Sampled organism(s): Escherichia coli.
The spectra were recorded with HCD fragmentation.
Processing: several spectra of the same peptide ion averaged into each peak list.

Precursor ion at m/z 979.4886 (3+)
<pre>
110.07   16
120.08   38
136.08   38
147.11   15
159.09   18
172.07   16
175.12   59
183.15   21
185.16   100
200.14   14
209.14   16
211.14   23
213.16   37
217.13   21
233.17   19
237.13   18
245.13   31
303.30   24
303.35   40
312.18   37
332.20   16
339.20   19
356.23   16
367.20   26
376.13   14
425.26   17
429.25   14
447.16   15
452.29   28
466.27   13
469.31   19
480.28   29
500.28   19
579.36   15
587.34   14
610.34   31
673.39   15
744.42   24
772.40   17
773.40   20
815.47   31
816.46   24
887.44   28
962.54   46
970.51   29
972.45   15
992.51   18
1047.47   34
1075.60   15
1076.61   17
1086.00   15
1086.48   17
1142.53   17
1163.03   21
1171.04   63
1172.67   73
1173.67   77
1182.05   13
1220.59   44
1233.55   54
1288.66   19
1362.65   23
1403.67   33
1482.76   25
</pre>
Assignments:
175.12	y1
312.18	y2
425.26	y3
610.34	y5
773.40	y6
887.44	y7
1047.47	y8
1233.55	y9
1403.67	y11
1086.00	y17^2+
1142.53	y18^2+
1171.04	y19^2+
1220.59	y20^2+
1362.65	y23^2+
213.16	b2
367.20	b4-NH3
480.28	b5-NH3
579.36	b6-NH3
185.16	a2
172.07	int GN
110.07	imm(H)
120.08	imm(F)
136.08	imm(Y)
159.09	imm(W)
Possible identities:
* VIGNLVGLNLFDDYGLWC[+57.0215]NYGQLHR (99%)
Modified residues: carbamidomethylation on C18
Molecular formula: C134H198N36O37S
Source protein: Uncharacterized oxidoreductase YdhV (ydhV, P76192)
Location: 361-385
Species: Escherichia coli